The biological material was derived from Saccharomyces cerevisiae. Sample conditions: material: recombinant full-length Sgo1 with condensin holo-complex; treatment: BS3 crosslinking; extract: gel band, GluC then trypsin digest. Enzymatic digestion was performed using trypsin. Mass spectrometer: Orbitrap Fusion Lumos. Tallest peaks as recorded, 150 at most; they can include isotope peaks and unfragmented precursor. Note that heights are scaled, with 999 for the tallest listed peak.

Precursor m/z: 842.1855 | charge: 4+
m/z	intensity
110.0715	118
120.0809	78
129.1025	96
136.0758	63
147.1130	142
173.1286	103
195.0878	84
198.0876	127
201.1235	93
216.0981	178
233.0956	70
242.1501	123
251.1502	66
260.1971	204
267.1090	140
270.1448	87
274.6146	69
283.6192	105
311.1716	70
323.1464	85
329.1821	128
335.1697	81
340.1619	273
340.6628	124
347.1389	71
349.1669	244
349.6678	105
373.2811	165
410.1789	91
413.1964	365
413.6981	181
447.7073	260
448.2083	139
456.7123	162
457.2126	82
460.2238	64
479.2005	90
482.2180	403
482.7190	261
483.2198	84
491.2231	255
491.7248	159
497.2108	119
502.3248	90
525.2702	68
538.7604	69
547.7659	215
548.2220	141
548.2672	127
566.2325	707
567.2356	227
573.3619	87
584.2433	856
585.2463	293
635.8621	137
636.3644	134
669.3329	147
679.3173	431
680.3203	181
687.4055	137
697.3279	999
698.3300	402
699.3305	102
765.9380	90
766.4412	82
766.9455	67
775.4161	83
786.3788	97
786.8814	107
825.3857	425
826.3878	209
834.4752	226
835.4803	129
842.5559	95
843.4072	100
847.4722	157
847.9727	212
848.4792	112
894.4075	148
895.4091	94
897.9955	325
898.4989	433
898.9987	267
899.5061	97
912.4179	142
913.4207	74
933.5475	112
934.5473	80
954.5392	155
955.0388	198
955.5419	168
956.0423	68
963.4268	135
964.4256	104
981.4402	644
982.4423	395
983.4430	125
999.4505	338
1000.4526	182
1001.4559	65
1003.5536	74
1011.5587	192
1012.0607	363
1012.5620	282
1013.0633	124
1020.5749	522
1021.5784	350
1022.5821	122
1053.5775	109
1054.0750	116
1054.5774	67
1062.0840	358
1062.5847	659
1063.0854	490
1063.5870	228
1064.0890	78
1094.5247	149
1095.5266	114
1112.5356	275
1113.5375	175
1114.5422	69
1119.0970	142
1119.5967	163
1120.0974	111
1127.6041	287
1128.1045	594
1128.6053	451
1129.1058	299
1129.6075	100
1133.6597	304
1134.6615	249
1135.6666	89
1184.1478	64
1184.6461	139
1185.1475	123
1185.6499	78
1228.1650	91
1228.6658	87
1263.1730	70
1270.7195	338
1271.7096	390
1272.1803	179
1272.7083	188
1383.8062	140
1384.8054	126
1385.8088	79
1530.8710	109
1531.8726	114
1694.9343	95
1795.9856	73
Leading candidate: HGQSSSIQSSLMTNLTYFLHLSVFNAELLK
Confidence: confident
PTMs: none
Formula: C151H237N39O46S
Intensity explained: 89%
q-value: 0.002
Species: Saccharomyces cerevisiae
Precursor neutral mass: 3364.713 Da
Termini: one end was not made by the enzyme
Order not shown by the fragments: H1-G2
Matched peaks:
imm. H: 110.0715
imm. F: 120.0809
y1-H2O: 129.1025
imm. Y: 136.0758
y1: 147.1130
int(SI-CO): 173.1286
b2: 195.0878
int(QS-H2O): 198.0876
int(SI): 201.1235
int(QS): 216.0981
int(MT): 233.0956
int(IQ): 242.1501
int(LH): 251.1502
y2: 260.1971
b6-H2O++: 283.6192
int(SIQ-H2O): 311.1716
b3: 323.1464
int(SIQ): 329.1821
b7-H2O++: 340.1619
b7-H2O++ isotope: 340.6628
int(MTN): 347.1389
b7++: 349.1669
b7++ isotope: 349.6678
y3: 373.2811
b4: 410.1789
b8++: 413.1964
b8++ isotope: 413.6981
b9-H2O++: 447.7073
b9-H2O++ isotope: 448.2083
b9++: 456.7123
b9++ isotope: 457.2126
int(LMTN): 460.2238
b5-H2O: 479.2005
b10-H2O++: 491.2231
b10-H2O++ isotope: 491.7248
b5: 497.2108
y4: 502.3248
int(LTYF): 525.2702
b11-H2O++: 547.7659
b11-H2O++ isotope: 548.2672
b6-H2O: 566.2325
b6-H2O isotope: 567.2356
y5: 573.3619
b6: 584.2433
b6 isotope: 585.2463
y11++: 635.8621
y11++ isotope: 636.3644
a7: 669.3329
b7-H2O: 679.3173
b7-H2O isotope: 680.3203
y6: 687.4055
b7: 697.3279
b7 isotope: 698.3300
b7 2nd isotope: 699.3305
y13++: 765.9380
y13++ isotope: 766.4412
y13++ 2nd isotope: 766.9455
b15++: 786.3788
b15++ isotope: 786.8814
b8: 825.3857
b8 isotope: 826.3878
y7: 834.4752
y7 isotope: 835.4803
y14++: 847.4722
y14++ isotope: 847.9727
y14++ 2nd isotope: 848.4792
b9-H2O: 894.4075
b9-H2O isotope: 895.4091
y15++: 897.9955
y15++ isotope: 898.4989
y15++ 2nd isotope: 898.9987
y15++ 3rd isotope: 899.5061
b9: 912.4179
b9 isotope: 913.4207
y8: 933.5475
y8 isotope: 934.5473
y16++: 954.5392
y16++ isotope: 955.0388
y16++ 2nd isotope: 955.5419
y16++ 3rd isotope: 956.0423
b10-H2O: 981.4402
b10-H2O isotope: 982.4423
b10-H2O 2nd isotope: 983.4430
b10: 999.4505
b10 isotope: 1000.4526
b10 2nd isotope: 1001.4559
y9-NH3: 1003.5536
y17++: 1011.5587
y17++ isotope: 1012.0607
y17++ 2nd isotope: 1012.5620
y17++ 3rd isotope: 1013.0633
y9: 1020.5749
y9 isotope: 1021.5784
y9 2nd isotope: 1022.5821
y18-NH3++: 1053.5775
y18-NH3++ isotope: 1054.0750
y18-NH3++ 2nd isotope: 1054.5774
y18++: 1062.0840
y18++ isotope: 1062.5847
y18++ 2nd isotope: 1063.0854
y18++ 3rd isotope: 1063.5870
b11-H2O: 1094.5247
b11-H2O isotope: 1095.5266
b11: 1112.5356
b11 isotope: 1113.5375
b11 2nd isotope: 1114.5422
y19-NH3++: 1119.0970
y19-NH3++ isotope: 1119.5967
y19-NH3++ 2nd isotope: 1120.0974
y19++: 1127.6041
y19++ isotope: 1128.1045
y19++ 2nd isotope: 1128.6053
y19++ 3rd isotope: 1129.1058
y10: 1133.6597
y10 isotope: 1134.6615
y10 2nd isotope: 1135.6666
y20++: 1184.1478
y20++ isotope: 1184.6461
y20++ 2nd isotope: 1185.1475
y20++ 3rd isotope: 1185.6499
y11: 1270.7195
y12: 1383.8062
y12 isotope: 1384.8054
y12 2nd isotope: 1385.8088
y13: 1530.8710
y13 isotope: 1531.8726